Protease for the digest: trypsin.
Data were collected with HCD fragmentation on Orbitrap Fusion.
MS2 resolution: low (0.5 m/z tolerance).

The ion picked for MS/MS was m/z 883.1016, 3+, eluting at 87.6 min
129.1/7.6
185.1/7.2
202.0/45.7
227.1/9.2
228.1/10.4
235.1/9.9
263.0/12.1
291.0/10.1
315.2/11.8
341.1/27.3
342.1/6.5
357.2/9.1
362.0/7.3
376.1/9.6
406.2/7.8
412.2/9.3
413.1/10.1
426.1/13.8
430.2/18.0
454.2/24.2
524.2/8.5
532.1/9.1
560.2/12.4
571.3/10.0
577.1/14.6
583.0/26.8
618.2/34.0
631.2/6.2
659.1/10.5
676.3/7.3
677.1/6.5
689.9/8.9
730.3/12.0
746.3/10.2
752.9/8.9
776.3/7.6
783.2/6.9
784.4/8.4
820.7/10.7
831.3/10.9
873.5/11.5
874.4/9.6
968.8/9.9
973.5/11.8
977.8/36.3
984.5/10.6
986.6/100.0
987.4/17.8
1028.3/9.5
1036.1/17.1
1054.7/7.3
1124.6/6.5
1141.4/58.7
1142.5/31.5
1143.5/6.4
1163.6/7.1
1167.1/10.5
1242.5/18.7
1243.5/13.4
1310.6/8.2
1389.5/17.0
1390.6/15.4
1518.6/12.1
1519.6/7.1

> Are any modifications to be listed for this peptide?
No modification to report.

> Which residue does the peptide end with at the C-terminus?
Lysine, K.

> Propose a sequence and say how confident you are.
SNLDFVPENIEFTPAVQKPDDSGK (prob. 0.99)

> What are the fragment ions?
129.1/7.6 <y1-H2O+>
185.1/7.2 <b2-NH3+>
202.0/45.7 <b2+>
227.1/9.2 <unknown>
228.1/10.4 <unknown>
235.1/9.9 <unknown>
263.0/12.1 <unknown>
291.0/10.1 <y3+>
315.2/11.8 <b3+>
341.1/27.3 <unknown>
342.1/6.5 <unknown>
357.2/9.1 <unknown>
362.0/7.3 <unknown>
376.1/9.6 <unknown>
406.2/7.8 <y4+>
412.2/9.3 <b4-H2O+>
413.1/10.1 <b4-NH3+>
426.1/13.8 <unknown>
430.2/18.0 <b4+>
454.2/24.2 <unknown>
524.2/8.5 <unknown>
532.1/9.1 <unknown>
560.2/12.4 <b5-NH3+>
571.3/10.0 <y11++>
577.1/14.6 <b5+>
583.0/26.8 <unknown>
618.2/34.0 <y6+>
631.2/6.2 <unknown>
659.1/10.5 <b6-NH3+>
676.3/7.3 <b6+>
677.1/6.5 <unknown>
689.9/8.9 <unknown>
730.3/12.0 <unknown>
746.3/10.2 <y7+>
752.9/8.9 <unknown>
776.3/7.6 <unknown>
783.2/6.9 <unknown>
784.4/8.4 <unknown>
820.7/10.7 <unknown>
831.3/10.9 <unknown>
873.5/11.5 <y16++>
874.4/9.6 <unknown>
968.8/9.9 <unknown>
973.5/11.8 <y9+>
977.8/36.3 <y18-H2O++ or y18-NH3++>
984.5/10.6 <unknown>
986.6/100.0 <y18++>
987.4/17.8 <unknown>
1028.3/9.5 <unknown>
1036.1/17.1 <y19++>
1054.7/7.3 <unknown>
1124.6/6.5 <y11-NH3+>
1141.4/58.7 <y11+>
1142.5/31.5 <y11+ isotope>
1143.5/6.4 <unknown>
1163.6/7.1 <unknown>
1167.1/10.5 <y21++>
1242.5/18.7 <y12+>
1243.5/13.4 <y12+ isotope>
1310.6/8.2 <unknown>
1389.5/17.0 <y13+>
1390.6/15.4 <y13+ isotope>
1518.6/12.1 <y14+>
1519.6/7.1 <y14+ isotope>